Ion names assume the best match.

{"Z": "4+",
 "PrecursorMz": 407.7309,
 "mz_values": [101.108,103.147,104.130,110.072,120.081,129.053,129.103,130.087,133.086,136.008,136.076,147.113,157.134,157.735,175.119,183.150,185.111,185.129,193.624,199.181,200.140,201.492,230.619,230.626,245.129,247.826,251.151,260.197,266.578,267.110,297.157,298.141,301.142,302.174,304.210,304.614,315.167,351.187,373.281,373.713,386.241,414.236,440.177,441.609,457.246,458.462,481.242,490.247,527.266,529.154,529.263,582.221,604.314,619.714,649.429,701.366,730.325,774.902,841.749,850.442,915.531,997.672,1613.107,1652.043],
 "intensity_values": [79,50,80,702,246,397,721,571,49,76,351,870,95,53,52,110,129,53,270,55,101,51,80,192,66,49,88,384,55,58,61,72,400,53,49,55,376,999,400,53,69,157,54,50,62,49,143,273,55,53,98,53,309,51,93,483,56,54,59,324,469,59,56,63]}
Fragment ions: 101.108: a1, 110.072: H immonium, 129.103: y1-H2O, 130.087: y1-NH3, 136.076: Y immonium, 147.113: y1, 157.134: internal AI-CO, 185.129: internal AI, 200.140: b2, 251.151: internal IH, 260.197: y2, 267.110: internal HE, 297.157: b3-H2O, 298.141: b3-NH3, 315.167: b3, 373.281: y3, 386.241: a4, 414.236: b4, 481.242: b9-H2O(2+), 490.247: b9(2+), 529.263: b5, 649.429: y5, 850.442: b8, 915.531: y7
Top hit: KADVDAIHEYLLLK
Chance of being right: 99%
Modified residues: none | Elemental formula: C75H122N18O22 | Calculated monoisotopic mass: 1626.8981 Da | Bonds covered: 10 of 13 | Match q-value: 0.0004 | Protein match: Probable ATP-dependent RNA helicase DDX41 (Ddx41, Q91VN6) | Position in protein: 442-455 | Species: Mus musculus | Neutral mass: 1626.894 Da

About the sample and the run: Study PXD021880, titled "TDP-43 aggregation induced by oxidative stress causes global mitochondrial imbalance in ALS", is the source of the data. Sample organism: Mus musculus. Digest: trypsin. The spectra were recorded on Q Exactive HF. The software merged each recognised isotope cluster into one peak at charge 1.